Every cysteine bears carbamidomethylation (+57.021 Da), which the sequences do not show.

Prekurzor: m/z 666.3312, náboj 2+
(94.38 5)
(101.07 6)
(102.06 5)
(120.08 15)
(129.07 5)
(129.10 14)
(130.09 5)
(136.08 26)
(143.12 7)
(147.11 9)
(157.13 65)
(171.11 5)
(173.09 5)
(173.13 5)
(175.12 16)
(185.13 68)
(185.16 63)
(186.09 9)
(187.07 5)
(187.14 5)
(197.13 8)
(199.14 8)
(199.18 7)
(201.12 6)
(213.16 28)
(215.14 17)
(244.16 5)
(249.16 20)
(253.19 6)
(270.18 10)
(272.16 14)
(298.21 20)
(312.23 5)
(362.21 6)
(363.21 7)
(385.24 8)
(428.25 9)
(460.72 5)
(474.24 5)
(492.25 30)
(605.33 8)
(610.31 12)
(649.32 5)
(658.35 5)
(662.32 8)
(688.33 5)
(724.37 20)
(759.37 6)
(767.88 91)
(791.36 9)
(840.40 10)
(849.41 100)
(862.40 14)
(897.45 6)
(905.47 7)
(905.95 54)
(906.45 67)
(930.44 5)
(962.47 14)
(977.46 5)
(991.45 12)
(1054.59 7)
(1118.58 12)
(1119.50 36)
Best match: VLGAEAEQMVER
Estimated probability: 99%
Alternative assignments: none
Chemical formula: C55H94N16O20S; Calculated mass: 1330.6551 Da; Precursor error: -5.4 ppm; Backbone bonds with an ion: 7 of 11
Annotated peaks:
(94.38 5) [?]
(101.07 6) [immonium Q]
(102.06 5) [immonium E]
(120.08 15) [?]
(129.07 5) [?]
(129.10 14) [?]
(130.09 5) [?]
(136.08 26) [?]
(143.12 7) [?]
(147.11 9) [?]
(157.13 65) [?]
(171.11 5) [?]
(173.09 5) [?]
(173.13 5) [?]
(175.12 16) [y(1)]
(185.13 68) [?]
(185.16 63) [a(2)]
(186.09 9) [?]
(187.07 5) [?]
(187.14 5) [?]
(197.13 8) [?]
(199.14 8) [?]
(199.18 7) [?]
(201.12 6) [?]
(213.16 28) [b(2)]
(215.14 17) [?]
(244.16 5) [?]
(249.16 20) [?]
(253.19 6) [?]
(270.18 10) [b(3)]
(272.16 14) [?]
(298.21 20) [?]
(312.23 5) [?]
(362.21 6) [?]
(363.21 7) [?]
(385.24 8) [?]
(428.25 9) [?]
(460.72 5) [?]
(474.24 5) [?]
(492.25 30) [?]
(605.33 8) [?]
(610.31 12) [?]
(649.32 5) [?]
(658.35 5) [?]
(662.32 8) [y(5)]
(688.33 5) [?]
(724.37 20) [?]
(759.37 6) [?]
(767.88 91) [?]
(791.36 9) [y(6)]
(840.40 10) [?]
(849.41 100) [?]
(862.40 14) [y(7)]
(897.45 6) [?]
(905.47 7) [?]
(905.95 54) [?]
(906.45 67) [?]
(930.44 5) [?]
(962.47 14) [?]
(977.46 5) [?]
(991.45 12) [y(8)]
(1054.59 7) [?]
(1118.58 12) [?]
(1119.50 36) [y(10)]

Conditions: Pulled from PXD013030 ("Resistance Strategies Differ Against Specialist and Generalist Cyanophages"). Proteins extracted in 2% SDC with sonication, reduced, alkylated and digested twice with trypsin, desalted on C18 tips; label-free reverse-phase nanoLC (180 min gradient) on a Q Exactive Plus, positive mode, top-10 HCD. Conditions of this sample: organism: Synechococcus; treatment: cyanophage infection. The proteins were cleaved with trypsin. Which fragmentation method? HCD.